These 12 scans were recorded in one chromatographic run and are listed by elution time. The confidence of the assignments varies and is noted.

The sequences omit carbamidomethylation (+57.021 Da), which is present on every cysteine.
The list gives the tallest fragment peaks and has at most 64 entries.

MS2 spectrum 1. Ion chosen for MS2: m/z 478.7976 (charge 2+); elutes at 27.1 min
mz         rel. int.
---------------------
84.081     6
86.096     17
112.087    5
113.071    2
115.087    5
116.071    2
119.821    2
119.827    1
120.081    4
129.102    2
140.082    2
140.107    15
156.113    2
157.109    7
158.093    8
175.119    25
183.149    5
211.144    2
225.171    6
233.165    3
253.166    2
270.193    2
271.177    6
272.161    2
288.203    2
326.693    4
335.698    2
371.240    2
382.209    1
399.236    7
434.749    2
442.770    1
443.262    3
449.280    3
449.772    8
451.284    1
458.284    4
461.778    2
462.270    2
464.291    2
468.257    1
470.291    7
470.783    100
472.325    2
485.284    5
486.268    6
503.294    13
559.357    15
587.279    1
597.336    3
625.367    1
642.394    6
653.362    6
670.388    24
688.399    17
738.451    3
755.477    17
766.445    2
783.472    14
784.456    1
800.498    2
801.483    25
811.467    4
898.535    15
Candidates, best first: {"KEK(+56.03)INIR": "15%", "GVLQITGLR": "5%", "KIQDLAIR": "5%"}
The fragments do not clearly separate these candidates.
Assignments under the best match: [(175.119, "y1"), (288.203, "y2"), (157.109, "y1-H2O"), (158.093, "y1-NH3"), (270.193, "y2-H2O"), (271.177, "y2-NH3"), (811.467, "y6-NH3"), (326.693, "b5-NH3(2+)"), (470.291, "prec-NH3(2+)"), (84.081, "immonium K-NH3"), (86.096, "immonium L/I"), (112.087, "immonium R-NH3")]

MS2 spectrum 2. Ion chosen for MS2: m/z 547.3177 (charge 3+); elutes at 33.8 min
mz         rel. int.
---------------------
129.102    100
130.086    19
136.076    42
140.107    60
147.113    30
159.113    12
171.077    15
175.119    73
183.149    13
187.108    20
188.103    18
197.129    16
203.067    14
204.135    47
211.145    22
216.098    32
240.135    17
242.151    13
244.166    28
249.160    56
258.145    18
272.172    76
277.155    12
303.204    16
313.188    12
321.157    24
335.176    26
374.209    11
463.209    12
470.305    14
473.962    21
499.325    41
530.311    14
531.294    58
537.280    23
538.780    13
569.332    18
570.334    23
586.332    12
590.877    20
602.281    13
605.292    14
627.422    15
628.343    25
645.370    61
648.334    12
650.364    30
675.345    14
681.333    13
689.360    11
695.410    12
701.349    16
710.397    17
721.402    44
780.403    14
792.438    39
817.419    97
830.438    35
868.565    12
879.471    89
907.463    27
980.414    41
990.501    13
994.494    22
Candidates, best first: {"SDEKAAVAGK(+56.03)KPVVGK": "85%"}
Molecular formula: C72H126N20O23; Calculated monoisotopic mass: 1638.9305 Da; Cleavages seen: 10 of 15
Assignments: [(147.113, "y1"), (204.135, "y2"), (303.204, "y3"), (499.325, "y5"), (627.422, "y6"), (868.565, "y8"), (470.305, "y9(2+)"), (590.877, "y12(2+)"), (203.067, "b2"), (602.281, "b6"), (701.349, "b7"), (129.102, "y1-H2O"), (130.086, "y1-NH3"), (187.108, "y2-NH3"), (710.397, "b14-NH3(2+)")]

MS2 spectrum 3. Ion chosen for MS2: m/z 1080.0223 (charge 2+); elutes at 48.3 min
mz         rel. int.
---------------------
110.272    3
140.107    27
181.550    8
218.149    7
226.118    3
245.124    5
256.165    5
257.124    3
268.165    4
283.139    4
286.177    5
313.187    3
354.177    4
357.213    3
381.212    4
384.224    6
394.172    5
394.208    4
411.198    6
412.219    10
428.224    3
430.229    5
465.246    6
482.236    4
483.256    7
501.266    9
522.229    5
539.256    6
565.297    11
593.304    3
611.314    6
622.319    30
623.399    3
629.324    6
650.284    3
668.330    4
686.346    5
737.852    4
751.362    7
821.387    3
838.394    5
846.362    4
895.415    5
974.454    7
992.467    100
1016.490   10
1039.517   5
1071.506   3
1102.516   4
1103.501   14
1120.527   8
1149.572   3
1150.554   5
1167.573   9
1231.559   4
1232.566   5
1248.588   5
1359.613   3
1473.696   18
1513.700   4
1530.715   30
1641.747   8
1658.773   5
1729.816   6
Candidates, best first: {"GSTK(+56.03)AQGPQQQPGSEGPSYAK": "90%"}
Molecular formula: C91H143N27O34; Calculated monoisotopic mass: 2158.0291 Da; Cleavages seen: 14 of 20
Assignments: [(218.149, "y2"), (381.212, "y3"), (565.297, "y5"), (622.319, "y6"), (751.362, "y7"), (838.394, "y8"), (895.415, "y9"), (992.467, "y10"), (1120.527, "y11"), (1248.588, "y12"), (1473.696, "y14"), (1530.715, "y15"), (1658.773, "y16"), (1729.816, "y17"), (430.229, "b4"), (501.266, "b5"), (629.324, "b6"), (686.346, "b7"), (1039.517, "b10"), (1167.573, "b11"), (974.454, "y10-H2O"), (1102.516, "y11-H2O"), (1103.501, "y11-NH3"), (1231.559, "y12-NH3"), (1359.613, "y13-NH3"), (1513.700, "y15-NH3"), (1641.747, "y16-NH3"), (412.219, "b4-H2O"), (483.256, "b5-H2O"), (611.314, "b6-H2O"), (668.330, "b7-H2O"), (1149.572, "b11-H2O"), (1150.554, "b11-NH3"), (1071.506, "prec-NH3(2+)"), (226.118, "int(PQ)"), (256.165, "int(K(+56.03)A)"), (257.124, "int(QQ)"), (268.165, "int(TK(+56.03)-H2O)"), (283.139, "int(QGP)"), (286.177, "int(TK(+56.03))"), (354.177, "int(PQQ)"), (357.213, "int(TK(+56.03)A)"), (384.224, "int(K(+56.03)AQ)"), (411.198, "int(QGPQ)"), (482.236, "int(PQQQ)"), (1232.566, "y12-NH3 iso1")]

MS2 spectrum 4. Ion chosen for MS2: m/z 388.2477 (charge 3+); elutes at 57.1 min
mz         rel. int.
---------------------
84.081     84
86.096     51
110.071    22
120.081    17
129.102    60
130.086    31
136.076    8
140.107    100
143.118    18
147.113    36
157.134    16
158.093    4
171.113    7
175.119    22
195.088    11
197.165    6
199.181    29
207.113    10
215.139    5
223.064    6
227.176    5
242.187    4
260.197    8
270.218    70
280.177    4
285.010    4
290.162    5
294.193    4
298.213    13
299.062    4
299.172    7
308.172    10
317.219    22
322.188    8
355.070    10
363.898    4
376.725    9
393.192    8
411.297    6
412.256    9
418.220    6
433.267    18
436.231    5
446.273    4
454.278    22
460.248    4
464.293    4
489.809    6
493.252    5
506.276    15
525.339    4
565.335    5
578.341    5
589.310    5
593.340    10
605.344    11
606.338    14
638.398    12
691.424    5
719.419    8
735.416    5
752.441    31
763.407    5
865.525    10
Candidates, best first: {"K(+56.03)LLNK(+56.03)HGIK": "80%", "(+56.03)-KLLNK(+56.03)HGIK": "10%"}
The peaks do not settle the modification site.
Assignments under the best match: [(147.113, "y1"), (260.197, "y2"), (317.219, "y3"), (454.278, "y4"), (638.398, "y5"), (752.441, "y6"), (376.725, "y6(2+)"), (865.525, "y7"), (433.267, "y7(2+)"), (489.809, "y8(2+)"), (298.213, "b2"), (411.297, "b3"), (525.339, "b4"), (129.102, "y1-H2O"), (130.086, "y1-NH3"), (242.187, "y2-H2O"), (735.416, "y6-NH3"), (157.134, "a1"), (270.218, "a2"), (143.118, "int(GI-CO)"), (171.113, "int(GI)"), (195.088, "int(HG)"), (199.181, "int(LL-CO)"), (227.176, "int(LL)"), (294.193, "int(K(+56.03)H-CO)"), (299.172, "int(NK(+56.03))"), (308.172, "int(HGI)"), (322.188, "int(K(+56.03)H)"), (412.256, "int(LNK(+56.03))"), (436.231, "int(NK(+56.03)H)"), (493.252, "int(NK(+56.03)HG)"), (84.081, "immonium K-NH3"), (86.096, "immonium L/I"), (110.071, "immonium H")]

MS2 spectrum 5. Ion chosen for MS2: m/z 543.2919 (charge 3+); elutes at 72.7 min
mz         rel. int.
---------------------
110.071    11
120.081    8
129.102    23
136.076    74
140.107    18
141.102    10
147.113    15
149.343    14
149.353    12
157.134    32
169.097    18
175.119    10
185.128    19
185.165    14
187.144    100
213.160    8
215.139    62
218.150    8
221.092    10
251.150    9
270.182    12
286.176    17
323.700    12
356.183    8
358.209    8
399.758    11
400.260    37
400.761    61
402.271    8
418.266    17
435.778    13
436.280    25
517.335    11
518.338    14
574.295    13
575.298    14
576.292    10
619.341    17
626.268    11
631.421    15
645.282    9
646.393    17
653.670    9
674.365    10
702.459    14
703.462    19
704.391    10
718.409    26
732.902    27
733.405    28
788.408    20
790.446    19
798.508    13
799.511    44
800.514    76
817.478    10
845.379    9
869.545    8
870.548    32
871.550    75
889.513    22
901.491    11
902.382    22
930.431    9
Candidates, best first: {"YGGPNHIVGSPFK(+56.03)AK": "90%"}
Molecular formula: C76H114N20O20; Calculated monoisotopic mass: 1626.8518 Da; Cleavages seen: 9 of 14
Assignments: [(147.113, "y1"), (218.150, "y2"), (402.271, "y3"), (646.393, "y5"), (323.700, "y5(2+)"), (790.446, "y7"), (889.513, "y8"), (704.391, "y13(2+)"), (732.902, "y14(2+)"), (221.092, "b2"), (626.268, "b6"), (129.102, "y1-H2O"), (358.209, "y6-H2O(2+)"), (110.071, "immonium H"), (120.081, "immonium F"), (136.076, "immonium Y"), (733.405, "y14(2+) iso1")]

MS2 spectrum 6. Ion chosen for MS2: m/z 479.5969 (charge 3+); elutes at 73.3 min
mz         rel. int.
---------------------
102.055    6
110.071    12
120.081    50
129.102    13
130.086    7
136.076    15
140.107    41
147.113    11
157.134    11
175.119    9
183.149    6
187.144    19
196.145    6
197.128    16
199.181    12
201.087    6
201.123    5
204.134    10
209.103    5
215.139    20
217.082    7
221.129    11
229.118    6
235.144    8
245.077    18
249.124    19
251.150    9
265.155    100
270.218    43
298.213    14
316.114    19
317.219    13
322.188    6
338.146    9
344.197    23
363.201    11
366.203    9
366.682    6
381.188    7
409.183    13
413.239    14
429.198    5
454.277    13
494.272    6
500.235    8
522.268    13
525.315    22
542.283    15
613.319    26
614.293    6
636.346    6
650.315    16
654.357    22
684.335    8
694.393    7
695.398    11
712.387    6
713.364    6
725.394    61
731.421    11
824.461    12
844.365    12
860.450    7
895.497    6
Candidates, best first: {"K(+56.03)LDEAVAEAHLGK": "85%"}
Molecular formula: C63H105N17O21; Calculated monoisotopic mass: 1435.7671 Da; Cleavages seen: 11 of 12
Assignments: [(147.113, "y1"), (204.134, "y2"), (317.219, "y3"), (454.277, "y4"), (525.315, "y5"), (654.357, "y6"), (725.394, "y7"), (363.201, "y7(2+)"), (824.461, "y8"), (895.497, "y9"), (298.213, "b2"), (413.239, "b3"), (542.283, "b4"), (613.319, "b5"), (712.387, "b6"), (129.102, "y1-H2O"), (130.086, "y1-NH3"), (636.346, "y6-H2O"), (157.134, "a1"), (270.218, "a2"), (316.114, "int(DEA)"), (322.188, "int(AHL)"), (338.146, "int(EAH)"), (409.183, "int(AEAH)"), (429.198, "int(LDEA)"), (102.055, "immonium E"), (110.071, "immonium H")]

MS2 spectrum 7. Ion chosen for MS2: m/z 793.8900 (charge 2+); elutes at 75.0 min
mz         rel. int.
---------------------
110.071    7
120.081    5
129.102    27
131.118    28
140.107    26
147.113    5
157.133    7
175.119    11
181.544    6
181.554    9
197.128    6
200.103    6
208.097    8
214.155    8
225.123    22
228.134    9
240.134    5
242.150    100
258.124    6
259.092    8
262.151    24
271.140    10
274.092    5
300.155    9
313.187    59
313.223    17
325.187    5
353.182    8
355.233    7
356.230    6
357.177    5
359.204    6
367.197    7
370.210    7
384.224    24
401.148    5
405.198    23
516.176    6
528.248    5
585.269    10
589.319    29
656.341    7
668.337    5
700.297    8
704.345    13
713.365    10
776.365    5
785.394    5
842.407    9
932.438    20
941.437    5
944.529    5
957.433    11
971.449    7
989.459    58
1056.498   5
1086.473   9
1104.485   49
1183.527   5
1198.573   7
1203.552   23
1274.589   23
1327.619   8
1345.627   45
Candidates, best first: {"LQAAVDGPMDK(+56.03)KEE": "85%"}
Molecular formula: C67H111N17O25S; Calculated monoisotopic mass: 1585.7658 Da; Cleavages seen: 9 of 13
Assignments: [(405.198, "y3"), (589.319, "y4"), (704.345, "y5"), (932.438, "y7"), (989.459, "y8"), (1104.485, "y9"), (1203.552, "y10"), (1274.589, "y11"), (1345.627, "y12"), (242.150, "b2"), (313.187, "b3"), (384.224, "b4"), (259.092, "y2-H2O"), (971.449, "y8-H2O"), (1086.473, "y9-H2O"), (1327.619, "y12-H2O"), (225.123, "b2-NH3"), (367.197, "b4-NH3"), (214.155, "a2"), (356.230, "a4"), (200.103, "int(QA)"), (271.140, "int(QAA)"), (300.155, "int(DK(+56.03))"), (313.223, "int(K(+56.03)K)"), (357.177, "int(AAVD)"), (370.210, "int(QAAV)"), (401.148, "int(DGPM)"), (528.248, "int(PMDK(+56.03))"), (656.341, "int(PMDK(+56.03)K)")]

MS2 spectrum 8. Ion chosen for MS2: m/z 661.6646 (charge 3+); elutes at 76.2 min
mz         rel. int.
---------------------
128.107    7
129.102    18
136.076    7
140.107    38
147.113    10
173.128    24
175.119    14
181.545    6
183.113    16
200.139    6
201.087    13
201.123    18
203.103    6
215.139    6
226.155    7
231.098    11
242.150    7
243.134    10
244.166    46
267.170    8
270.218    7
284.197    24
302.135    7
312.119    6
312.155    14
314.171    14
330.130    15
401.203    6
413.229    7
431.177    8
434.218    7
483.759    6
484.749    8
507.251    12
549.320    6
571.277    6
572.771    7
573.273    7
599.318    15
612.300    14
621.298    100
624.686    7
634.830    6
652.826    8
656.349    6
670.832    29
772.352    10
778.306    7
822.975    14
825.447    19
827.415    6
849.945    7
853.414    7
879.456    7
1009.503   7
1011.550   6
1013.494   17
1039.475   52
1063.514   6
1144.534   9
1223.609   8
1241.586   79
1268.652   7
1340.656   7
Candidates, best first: {"VTEAEIVPMGK(+56.03)NSHCVR": "90%"}
Molecular formula: C83H139N25O27S2; Calculated monoisotopic mass: 1981.9714 Da; Cleavages seen: 11 of 16
Assignments: [(175.119, "y1"), (434.218, "y3"), (571.277, "y4"), (772.352, "y6"), (1013.494, "y8"), (507.251, "y8(2+)"), (1144.534, "y9"), (572.771, "y9(2+)"), (1241.586, "y10"), (621.298, "y10(2+)"), (1340.656, "y11"), (670.832, "y11(2+)"), (827.415, "y14(2+)"), (201.123, "b2"), (401.203, "b4"), (183.113, "b2-H2O"), (312.155, "b3-H2O"), (1009.503, "b10-H2O"), (173.128, "a2"), (201.087, "int(EA)"), (203.103, "int(TE-CO)"), (215.139, "int(EI-CO)"), (231.098, "int(TE)"), (242.150, "int(GK(+56.03))"), (243.134, "int(EI)"), (302.135, "int(TEA)"), (312.119, "int(EAE-H2O)"), (314.171, "int(AEI)"), (330.130, "int(EAE)"), (431.177, "int(TEAE)"), (573.273, "y9(2+) iso1")]

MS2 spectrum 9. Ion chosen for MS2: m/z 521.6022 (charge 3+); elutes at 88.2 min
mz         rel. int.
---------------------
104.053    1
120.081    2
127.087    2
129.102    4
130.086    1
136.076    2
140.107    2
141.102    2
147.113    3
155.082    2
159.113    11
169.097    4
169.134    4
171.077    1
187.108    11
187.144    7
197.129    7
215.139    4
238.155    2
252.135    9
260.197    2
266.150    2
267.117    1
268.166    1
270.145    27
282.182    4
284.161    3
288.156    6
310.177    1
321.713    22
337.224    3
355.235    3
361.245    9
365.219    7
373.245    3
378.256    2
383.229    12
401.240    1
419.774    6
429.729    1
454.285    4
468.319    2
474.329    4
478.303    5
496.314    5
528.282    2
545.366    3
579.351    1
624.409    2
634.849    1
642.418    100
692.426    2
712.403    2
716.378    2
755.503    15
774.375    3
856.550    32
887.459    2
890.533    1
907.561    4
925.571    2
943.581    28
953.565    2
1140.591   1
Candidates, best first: {"MYKEEGLK(+56.03)AFYK": "40%"}
Assignments: [(147.113, "y1"), (310.177, "y2"), (528.282, "y4"), (712.403, "y5"), (1140.591, "y9"), (634.849, "y10(2+)"), (716.378, "y11(2+)"), (129.102, "y1-H2O"), (130.086, "y1-NH3"), (267.117, "a2"), (104.053, "immonium M"), (120.081, "immonium F"), (136.076, "immonium Y")]

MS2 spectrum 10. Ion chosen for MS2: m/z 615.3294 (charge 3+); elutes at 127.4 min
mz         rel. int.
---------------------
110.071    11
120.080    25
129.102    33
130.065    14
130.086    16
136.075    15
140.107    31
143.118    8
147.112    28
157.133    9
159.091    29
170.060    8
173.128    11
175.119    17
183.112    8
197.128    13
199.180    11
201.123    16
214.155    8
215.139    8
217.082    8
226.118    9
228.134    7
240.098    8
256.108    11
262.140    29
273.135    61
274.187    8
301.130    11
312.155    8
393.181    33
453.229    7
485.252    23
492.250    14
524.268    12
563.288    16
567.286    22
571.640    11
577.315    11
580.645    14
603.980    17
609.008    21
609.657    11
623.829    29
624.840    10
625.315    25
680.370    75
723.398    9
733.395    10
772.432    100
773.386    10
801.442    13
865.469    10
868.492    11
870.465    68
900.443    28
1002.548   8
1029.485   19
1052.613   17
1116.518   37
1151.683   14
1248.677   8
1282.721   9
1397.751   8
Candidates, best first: {"NWK(+56.03)LIRDEGLAVMDK": "90%"}
Molecular formula: C82H134N22O24S; Calculated monoisotopic mass: 1842.9662 Da; Cleavages seen: 11 of 14
Assignments: [(147.112, "y1"), (262.140, "y2"), (393.181, "y3"), (492.250, "y4"), (563.288, "y5"), (733.395, "y7"), (567.286, "y10(2+)"), (623.829, "y11(2+)"), (680.370, "y12(2+)"), (772.432, "y13(2+)"), (865.469, "y14(2+)"), (577.315, "y14(3+)"), (301.130, "b2"), (485.252, "b3"), (129.102, "y1-H2O"), (130.086, "y1-NH3"), (273.135, "a2"), (609.657, "prec-NH3(3+)"), (159.091, "immonium W")]

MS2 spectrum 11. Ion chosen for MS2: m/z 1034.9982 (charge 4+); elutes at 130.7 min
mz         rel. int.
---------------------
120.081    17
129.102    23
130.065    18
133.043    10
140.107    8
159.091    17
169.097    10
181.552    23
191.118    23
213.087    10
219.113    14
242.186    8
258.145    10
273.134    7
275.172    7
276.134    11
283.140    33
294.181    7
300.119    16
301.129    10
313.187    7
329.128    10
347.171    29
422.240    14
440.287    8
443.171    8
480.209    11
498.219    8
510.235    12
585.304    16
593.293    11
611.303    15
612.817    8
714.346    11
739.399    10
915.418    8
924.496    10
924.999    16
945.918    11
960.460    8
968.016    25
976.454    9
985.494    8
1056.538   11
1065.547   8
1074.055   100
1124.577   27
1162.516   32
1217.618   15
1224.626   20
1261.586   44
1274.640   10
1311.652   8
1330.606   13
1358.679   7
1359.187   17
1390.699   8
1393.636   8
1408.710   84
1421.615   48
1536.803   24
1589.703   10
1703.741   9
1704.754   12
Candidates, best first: {"AFQYVETHGEVCPANWTPDSPTIKPSPAASK(+56.03)EYFQK": "90%"}
Molecular formula: C188H274N46O58S; Calculated monoisotopic mass: 4135.9626 Da; Cleavages seen: 23 of 35
Assignments: [(275.172, "y2"), (422.240, "y3"), (585.304, "y4"), (714.346, "y5"), (985.494, "y7"), (1056.538, "y8"), (1224.626, "y10"), (612.817, "y10(2+)"), (1311.652, "y11"), (1408.710, "y12"), (1536.803, "y13"), (924.496, "y16(2+)"), (968.016, "y17(2+)"), (1074.055, "y19(2+)"), (1124.577, "y20(2+)"), (1217.618, "y21(2+)"), (1274.640, "y22(2+)"), (1358.679, "y24(2+)"), (219.113, "b2"), (347.171, "b3"), (510.235, "b4"), (976.454, "b8"), (1162.516, "b10"), (1261.586, "b11"), (1421.615, "b12"), (1589.703, "b14"), (1703.741, "b15"), (129.102, "y1-H2O"), (258.145, "y2-NH3"), (1390.699, "y12-H2O"), (1065.547, "y19-NH3(2+)"), (191.118, "a2"), (169.097, "int(PA)"), (213.087, "int(PD)"), (242.186, "int(IK)"), (273.134, "int(NW-CO)"), (276.134, "int(FQ)"), (283.140, "int(PAN)"), (300.119, "int(PDS)"), (301.129, "int(NW)"), (313.187, "int(KPS)"), (329.128, "int(CPA)"), (440.287, "int(PTIK)"), (443.171, "int(CPAN)"), (498.219, "int(PDSPT)"), (611.303, "int(PDSPTI)"), (120.081, "immonium F"), (133.043, "immonium C(cam)"), (159.091, "immonium W"), (924.999, "y16(2+) iso1"), (1359.187, "y24(2+) iso1"), (1704.754, "b15 iso1")]

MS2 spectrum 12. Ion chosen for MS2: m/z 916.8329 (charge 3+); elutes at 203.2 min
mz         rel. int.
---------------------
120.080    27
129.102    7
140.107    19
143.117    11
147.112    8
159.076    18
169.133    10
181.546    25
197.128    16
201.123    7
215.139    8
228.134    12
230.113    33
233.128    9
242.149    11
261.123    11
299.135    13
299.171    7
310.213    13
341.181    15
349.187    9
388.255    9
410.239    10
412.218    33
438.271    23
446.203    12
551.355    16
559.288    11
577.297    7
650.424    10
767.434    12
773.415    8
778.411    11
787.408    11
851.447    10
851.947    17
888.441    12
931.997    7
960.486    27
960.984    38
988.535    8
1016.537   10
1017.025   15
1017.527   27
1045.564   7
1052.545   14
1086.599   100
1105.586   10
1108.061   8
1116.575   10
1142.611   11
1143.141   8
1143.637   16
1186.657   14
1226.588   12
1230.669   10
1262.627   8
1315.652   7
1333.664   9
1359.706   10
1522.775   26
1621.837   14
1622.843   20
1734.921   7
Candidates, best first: {"TGAFSIPVIQIVYETLKDQQEGK(+56.03)K": "85%"}
Molecular formula: C125H202N30O39; Calculated monoisotopic mass: 2747.4745 Da; Cleavages seen: 17 of 23
Assignments: [(147.112, "y1"), (388.255, "y3"), (888.441, "y7"), (1016.537, "y8"), (1230.669, "y10"), (1359.706, "y11"), (1522.775, "y12"), (1621.837, "y13"), (1734.921, "y14"), (931.997, "y15(2+)"), (1086.599, "y18(2+)"), (1143.141, "y19(2+)"), (1186.657, "y20(2+)"), (159.076, "b2"), (230.113, "b3"), (577.297, "b6"), (773.415, "b8"), (988.535, "b18(2+)"), (129.102, "y1-H2O"), (446.203, "b5-H2O"), (559.288, "b6-H2O"), (310.213, "int(IPV)"), (438.271, "int(PVIQ)"), (551.355, "int(PVIQI)"), (650.424, "int(PVIQIV)"), (120.080, "immonium F"), (1143.637, "y19(2+) iso1"), (1622.843, "y13 iso1")]

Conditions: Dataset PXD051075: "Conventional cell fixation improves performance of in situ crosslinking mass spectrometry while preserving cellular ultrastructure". The study's record names Escherichia coli and Homo sapiens. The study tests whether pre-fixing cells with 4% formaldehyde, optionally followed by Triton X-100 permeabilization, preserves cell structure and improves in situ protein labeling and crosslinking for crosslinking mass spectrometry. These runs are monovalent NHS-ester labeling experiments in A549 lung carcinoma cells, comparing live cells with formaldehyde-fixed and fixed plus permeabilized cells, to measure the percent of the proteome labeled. Sample conditions: strain: A549; material: cells; treatment: no fixation; dose: 1 mM labeling reagent; time: 30 min labeling; medium: Ham's F-12K with 10% FBS. Digestion: trypsin. MS2 spectra: HCD, acquired on Orbitrap Eclipse.